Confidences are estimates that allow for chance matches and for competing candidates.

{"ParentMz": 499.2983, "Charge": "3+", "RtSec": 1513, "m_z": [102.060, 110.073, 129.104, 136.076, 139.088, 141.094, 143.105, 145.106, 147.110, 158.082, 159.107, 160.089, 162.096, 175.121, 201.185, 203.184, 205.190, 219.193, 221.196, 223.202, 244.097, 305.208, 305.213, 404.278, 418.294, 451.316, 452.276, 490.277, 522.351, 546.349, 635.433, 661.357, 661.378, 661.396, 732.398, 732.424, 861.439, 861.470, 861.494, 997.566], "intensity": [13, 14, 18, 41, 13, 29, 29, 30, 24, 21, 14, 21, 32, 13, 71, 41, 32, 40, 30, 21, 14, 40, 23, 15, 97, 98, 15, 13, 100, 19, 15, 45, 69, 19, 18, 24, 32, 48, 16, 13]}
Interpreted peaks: [(451.316, "y1 +K(itraq8)"), (522.351, "y2 +A"), (635.433, "y3 +I"), (418.294, "b1 +(itraq8)-L"), (546.349, "b2 +Q"), (661.378, "b3 +D"), (732.424, "b4 +A"), (861.470, "b5 +E"), (305.213, "tag ion")]
Peptide candidates:
1. (itraq8)-LQDAEIAK(itraq8): firm
Modified residues: an iTRAQ 8-plex tag on the N-terminus and an iTRAQ 8-plex tag on K8
Molecular formula: C52[13C]14H114N16[15N]2O20
Calculated monoisotopic mass: 1494.8867 Da
Bond coverage: 7 of 7
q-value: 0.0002
Organism: Felis catus

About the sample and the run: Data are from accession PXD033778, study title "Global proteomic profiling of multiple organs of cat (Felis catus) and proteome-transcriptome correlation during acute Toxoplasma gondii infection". Organism: Felis catus. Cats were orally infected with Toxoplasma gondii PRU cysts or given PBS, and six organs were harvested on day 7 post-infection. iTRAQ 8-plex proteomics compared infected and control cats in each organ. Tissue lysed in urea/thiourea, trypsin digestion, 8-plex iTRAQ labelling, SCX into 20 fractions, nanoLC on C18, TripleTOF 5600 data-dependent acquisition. Experimental condition: time: 7 days post-infection. For digestion, trypsin was used. Mass spectrometer used: TripleTOF 5600.